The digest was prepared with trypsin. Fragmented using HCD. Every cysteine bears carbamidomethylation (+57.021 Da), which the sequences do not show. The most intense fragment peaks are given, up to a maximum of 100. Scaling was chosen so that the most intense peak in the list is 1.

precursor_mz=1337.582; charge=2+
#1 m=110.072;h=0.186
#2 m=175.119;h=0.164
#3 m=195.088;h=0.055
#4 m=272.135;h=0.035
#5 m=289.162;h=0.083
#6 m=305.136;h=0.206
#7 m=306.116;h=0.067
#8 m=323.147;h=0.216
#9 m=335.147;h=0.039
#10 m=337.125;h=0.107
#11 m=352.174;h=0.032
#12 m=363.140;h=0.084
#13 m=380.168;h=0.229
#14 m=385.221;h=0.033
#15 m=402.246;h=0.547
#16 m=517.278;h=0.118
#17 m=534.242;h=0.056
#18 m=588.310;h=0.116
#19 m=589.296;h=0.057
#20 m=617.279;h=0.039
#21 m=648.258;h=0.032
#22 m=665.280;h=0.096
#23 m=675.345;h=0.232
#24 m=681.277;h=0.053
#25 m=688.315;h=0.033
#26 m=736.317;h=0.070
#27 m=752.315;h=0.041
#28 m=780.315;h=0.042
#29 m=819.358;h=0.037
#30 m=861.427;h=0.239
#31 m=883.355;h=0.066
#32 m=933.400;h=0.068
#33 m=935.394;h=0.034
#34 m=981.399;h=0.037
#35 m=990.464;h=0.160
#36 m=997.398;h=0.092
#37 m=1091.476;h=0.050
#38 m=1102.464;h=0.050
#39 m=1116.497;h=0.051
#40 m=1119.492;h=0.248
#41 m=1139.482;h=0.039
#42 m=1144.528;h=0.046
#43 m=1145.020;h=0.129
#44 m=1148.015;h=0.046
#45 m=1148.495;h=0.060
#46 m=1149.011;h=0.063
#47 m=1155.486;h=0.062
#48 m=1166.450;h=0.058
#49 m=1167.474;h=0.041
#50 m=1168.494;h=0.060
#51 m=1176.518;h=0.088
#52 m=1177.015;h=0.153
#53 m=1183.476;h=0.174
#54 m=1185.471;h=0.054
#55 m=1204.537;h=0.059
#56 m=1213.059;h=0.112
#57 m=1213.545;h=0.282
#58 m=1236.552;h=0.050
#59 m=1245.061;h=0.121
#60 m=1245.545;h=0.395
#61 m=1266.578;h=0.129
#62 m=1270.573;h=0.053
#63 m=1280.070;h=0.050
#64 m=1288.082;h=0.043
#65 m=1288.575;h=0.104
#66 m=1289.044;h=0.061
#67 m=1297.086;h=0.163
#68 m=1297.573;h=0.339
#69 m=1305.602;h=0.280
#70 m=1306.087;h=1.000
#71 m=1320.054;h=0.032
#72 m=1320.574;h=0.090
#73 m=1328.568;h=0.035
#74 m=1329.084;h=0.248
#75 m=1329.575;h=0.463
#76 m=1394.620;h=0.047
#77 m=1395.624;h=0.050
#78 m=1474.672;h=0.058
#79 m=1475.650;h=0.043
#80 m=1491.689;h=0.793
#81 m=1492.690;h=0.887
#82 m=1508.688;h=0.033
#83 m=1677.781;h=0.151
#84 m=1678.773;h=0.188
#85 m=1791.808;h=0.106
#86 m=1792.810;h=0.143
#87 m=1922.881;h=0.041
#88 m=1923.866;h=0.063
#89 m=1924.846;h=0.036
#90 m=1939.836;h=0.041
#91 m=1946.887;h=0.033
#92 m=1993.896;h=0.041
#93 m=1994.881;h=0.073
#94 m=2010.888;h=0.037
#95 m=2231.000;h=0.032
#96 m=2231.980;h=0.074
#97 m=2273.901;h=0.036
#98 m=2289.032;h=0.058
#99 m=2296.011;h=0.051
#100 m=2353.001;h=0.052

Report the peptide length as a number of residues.
The peptide has 23 residues.

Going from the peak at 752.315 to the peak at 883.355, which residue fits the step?
Subtraction gives 131.040, which matches the residue mass of methionine (M) (131.040).

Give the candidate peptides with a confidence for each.
ANHGPGM(+15.99)AMNWPQFEEWSADLNR
Probability: 85%
Next best: ANHGPGMAM(+15.99)NWPQFEEWSADLNR 10%

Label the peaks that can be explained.
- imm(H), 110.072
- y1, 175.119
- internal HG, 195.088
- y2-NH3, 272.135
- y2, 289.162
- b3-H2O, 305.136
- b3, 323.147
- a4, 352.174
- b4-NH3, 363.140
- b4, 380.168
- y3-NH3, 385.221
- y3, 402.246
- y4, 517.278
- b6, 534.242
- y5, 588.310
- b7-CH4SO, 617.279
- y6, 675.345
- b7, 681.277
- b8-CH4SO, 688.315
- b8, 752.315
- b9-CH4SO, 819.358
- y7, 861.427
- b9, 883.355
- b10-CH4SO, 933.400
- y8, 990.464
- b10, 997.398
- y19-NH3 2+, 1139.482
- a11, 1155.486
- b11-NH3, 1166.450
- y20 2+, 1176.518
- y20 2+ 13C, 1177.015
- b11, 1183.476
- y10, 1266.578
- prec-H2O 2+, 1328.568
- y12-NH3, 1474.672
- y12, 1491.689
- y12 13C, 1492.690
- y13, 1677.781
- y13 13C, 1678.773
- y14, 1791.808
- y14 13C, 1792.810
- y16, 1993.896
- y19-CH4SO, 2231.000

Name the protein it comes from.
Protein kinase C and casein kinase substrate in neurons protein 2 (PACSIN2, Q9UNF0), residues 288 to 310.

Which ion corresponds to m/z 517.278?
The ion observed at m/z 517.278 is y4. It represents the last 4 residues (DLNR), charge 1+.

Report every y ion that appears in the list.
y1, y2, y3, y4, y5, y6, y7, y8, y10, y12, y13, y14, y16 and y20.